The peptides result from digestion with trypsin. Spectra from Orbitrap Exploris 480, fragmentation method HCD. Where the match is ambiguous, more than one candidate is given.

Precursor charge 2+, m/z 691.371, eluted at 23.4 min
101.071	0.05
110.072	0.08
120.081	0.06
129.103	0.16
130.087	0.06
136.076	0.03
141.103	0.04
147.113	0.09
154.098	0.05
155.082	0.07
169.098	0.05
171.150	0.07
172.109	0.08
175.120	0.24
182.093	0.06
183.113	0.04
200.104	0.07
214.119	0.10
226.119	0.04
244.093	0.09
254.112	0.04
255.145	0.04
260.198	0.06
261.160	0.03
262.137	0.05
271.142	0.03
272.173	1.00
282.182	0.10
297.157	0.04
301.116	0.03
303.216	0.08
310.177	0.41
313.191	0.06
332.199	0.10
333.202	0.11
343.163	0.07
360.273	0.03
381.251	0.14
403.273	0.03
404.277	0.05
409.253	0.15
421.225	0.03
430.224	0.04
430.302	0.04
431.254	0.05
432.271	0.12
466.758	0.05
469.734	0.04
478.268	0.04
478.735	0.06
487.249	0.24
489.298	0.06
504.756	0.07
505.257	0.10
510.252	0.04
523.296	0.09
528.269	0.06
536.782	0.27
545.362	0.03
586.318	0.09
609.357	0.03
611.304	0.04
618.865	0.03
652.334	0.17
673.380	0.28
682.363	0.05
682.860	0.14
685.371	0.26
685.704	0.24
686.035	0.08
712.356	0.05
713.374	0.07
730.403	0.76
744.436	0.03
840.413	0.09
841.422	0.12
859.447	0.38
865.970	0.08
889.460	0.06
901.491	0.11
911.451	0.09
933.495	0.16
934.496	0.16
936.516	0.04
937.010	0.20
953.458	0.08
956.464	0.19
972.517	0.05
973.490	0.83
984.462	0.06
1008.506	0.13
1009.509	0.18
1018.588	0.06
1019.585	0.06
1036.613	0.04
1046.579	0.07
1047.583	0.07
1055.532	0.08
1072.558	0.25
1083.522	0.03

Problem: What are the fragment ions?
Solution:
- 175.12: y1
- 303.22: y2
- 489.30: y3
- 673.38: y5
- 730.40: y6
- 859.45: y7
- 430.22: y7^2+
- 973.49: y8
- 487.25: y8^2+
- 1072.56: y9
- 536.78: y9^2+
- 586.32: y10^2+
- 310.18: b3
- 652.33: b6
- 713.37: y6-NH3
- 421.23: y7-H2O^2+
- 956.46: y8-NH3
- 478.74: y8-NH3^2+
- 1055.53: y9-NH3
- 528.27: y9-NH3^2+
- 183.11: a2
- 282.18: a3
- 682.36: precursor-H2O^2+
- 682.86: precursor-NH3^2+
- 155.08: internal GP
- 214.12: internal VN
- 244.09: internal NE
- 301.12: internal NEG
- 313.19: internal VVN
- 343.16: internal VNE
- 101.07: imm. Q

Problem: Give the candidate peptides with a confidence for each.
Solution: [Gln->pyro-Glu]-QVVVNEGPSWKR (high)
Another precursor seems to contribute: QAAAGLRPANLPAGATTTFDK (3+, m/z 691.04): y1 147.11, b2 200.10, b3 271.14, y5 611.30, y6 712.36, y8 840.41, y9 911.45, y10 1008.51